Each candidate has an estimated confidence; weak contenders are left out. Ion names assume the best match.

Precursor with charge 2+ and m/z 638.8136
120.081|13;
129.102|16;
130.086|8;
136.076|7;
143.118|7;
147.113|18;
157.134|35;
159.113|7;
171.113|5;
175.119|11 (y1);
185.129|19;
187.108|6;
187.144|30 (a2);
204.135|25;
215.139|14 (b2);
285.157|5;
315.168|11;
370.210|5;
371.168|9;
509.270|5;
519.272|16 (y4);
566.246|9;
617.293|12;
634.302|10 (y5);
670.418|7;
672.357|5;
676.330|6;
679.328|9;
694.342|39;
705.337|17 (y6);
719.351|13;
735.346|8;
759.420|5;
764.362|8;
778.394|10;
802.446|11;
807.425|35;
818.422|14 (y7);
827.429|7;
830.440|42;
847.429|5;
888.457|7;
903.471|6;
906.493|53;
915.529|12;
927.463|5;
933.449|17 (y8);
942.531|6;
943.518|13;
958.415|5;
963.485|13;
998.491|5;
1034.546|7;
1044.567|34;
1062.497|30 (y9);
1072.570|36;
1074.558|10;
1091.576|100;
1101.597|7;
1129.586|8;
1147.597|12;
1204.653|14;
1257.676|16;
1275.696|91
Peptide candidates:
- TLEDLADLC[+57.0215]AR	99%
Molecular formula: C52H89N15O20S
Theoretical neutral mass: 1275.6129 Da
Error: -0.2 ppm
Precursor neutral mass: 1275.613 Da
Order not shown by the fragments: T1-L2, L8-A10

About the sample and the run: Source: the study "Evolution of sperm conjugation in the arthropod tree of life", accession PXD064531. The sample: organism: Cuerna striata; material: spermatostyles (pooled from several males); extract: SDS-PAGE gel slice, in-gel tryptic digest; fraction: gel slice 3. The peptides result from digestion with trypsin. Measurements were performed with Orbitrap Fusion Lumos as the instrument.